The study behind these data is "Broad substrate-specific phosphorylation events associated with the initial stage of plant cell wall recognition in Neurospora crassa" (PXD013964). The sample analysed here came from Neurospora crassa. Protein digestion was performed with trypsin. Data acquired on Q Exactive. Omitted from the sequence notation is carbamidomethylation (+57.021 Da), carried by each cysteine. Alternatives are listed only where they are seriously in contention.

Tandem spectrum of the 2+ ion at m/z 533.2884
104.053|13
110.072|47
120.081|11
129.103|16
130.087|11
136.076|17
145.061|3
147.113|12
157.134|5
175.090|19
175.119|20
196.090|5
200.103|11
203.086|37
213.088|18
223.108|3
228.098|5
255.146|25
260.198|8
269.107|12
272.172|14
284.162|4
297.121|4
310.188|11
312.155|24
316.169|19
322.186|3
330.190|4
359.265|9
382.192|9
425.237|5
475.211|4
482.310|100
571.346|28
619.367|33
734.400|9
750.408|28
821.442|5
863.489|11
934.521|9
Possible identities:
* MAIMHPLPR: 0.99
Modifications: none
Calculated mass: 1064.5623 Da
Intensity explained: 65%
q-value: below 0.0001
Source protein: Multifunctional protein pyr-3 (pyr-3, Q7S8A6)
Position in protein: 1787-1795
Protein's organism: Neurospora crassa
Precursor neutral mass: 1064.562 Da
Ions assigned:
Imm-M 104.053
Imm-H 110.072
a2 175.090
y1 175.119
b2 203.086
y2-NH3 255.146
internal-MH 269.107
y2 272.172
y5^2 310.188
b3 316.169
internal-IMH 382.192
y4 482.310
y5 619.367
y6 750.408
y7 863.489
y8 934.521